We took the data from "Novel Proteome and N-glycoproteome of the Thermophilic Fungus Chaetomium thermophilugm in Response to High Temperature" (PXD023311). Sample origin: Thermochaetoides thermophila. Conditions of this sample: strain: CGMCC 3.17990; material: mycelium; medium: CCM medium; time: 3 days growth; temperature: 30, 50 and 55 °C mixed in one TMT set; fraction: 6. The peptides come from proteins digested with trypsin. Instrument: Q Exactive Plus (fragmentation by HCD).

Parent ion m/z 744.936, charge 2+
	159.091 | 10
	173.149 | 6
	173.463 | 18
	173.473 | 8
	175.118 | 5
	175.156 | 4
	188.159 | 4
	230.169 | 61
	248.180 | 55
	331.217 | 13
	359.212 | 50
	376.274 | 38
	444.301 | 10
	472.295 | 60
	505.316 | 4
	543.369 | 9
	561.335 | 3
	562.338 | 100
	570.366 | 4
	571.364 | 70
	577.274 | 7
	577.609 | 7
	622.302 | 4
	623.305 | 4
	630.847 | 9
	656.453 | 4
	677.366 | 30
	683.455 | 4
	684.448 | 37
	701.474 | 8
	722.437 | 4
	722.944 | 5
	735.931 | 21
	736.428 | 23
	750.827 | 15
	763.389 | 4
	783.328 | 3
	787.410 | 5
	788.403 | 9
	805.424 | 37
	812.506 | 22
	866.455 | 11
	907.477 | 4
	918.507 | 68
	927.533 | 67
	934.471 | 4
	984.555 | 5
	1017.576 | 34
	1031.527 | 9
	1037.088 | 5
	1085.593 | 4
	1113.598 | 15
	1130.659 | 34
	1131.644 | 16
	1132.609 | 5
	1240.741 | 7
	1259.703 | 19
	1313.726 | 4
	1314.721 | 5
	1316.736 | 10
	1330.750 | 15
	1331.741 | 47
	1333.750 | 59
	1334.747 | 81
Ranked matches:
- (tmt)-ELVLQDGEK(tmt) [99%]
Modifications: a TMT 6/10/11-plex tag on the N-terminus and a TMT 6/10/11-plex tag on K9
Theoretical neutral mass: 1487.8601 Da
Share of listed intensity explained: 62%
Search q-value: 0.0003
Protein match: Fumarylacetoacetase (CTHT_0044780, G0S971)
Protein positions: 393-401
Taxon: Chaetomium thermophilum
Observed mass: 1487.857 Da
Stretches of unproven order: none
Fragment annotation: 562.338 y3 | 571.364 b3 | 918.507 y6 | 927.533 b6 | 230.169 tag ion | 472.295 b2 | 359.212 b1 | 376.274 y1 | 805.424 y5 | 684.448 b4 | 1017.576 y7 | 1130.659 y8 | 677.366 y4 | 736.428 prec-NH3²⁺ | 812.506 b5 | 735.931 prec-H2O²⁺ | 1113.598 b8 | 331.217 a1 | 444.301 a2 | 543.369 a3 | 788.403 y5-NH3 | 787.410 y5-H2O | 984.555 b7 | 656.453 a4 | 505.316 y2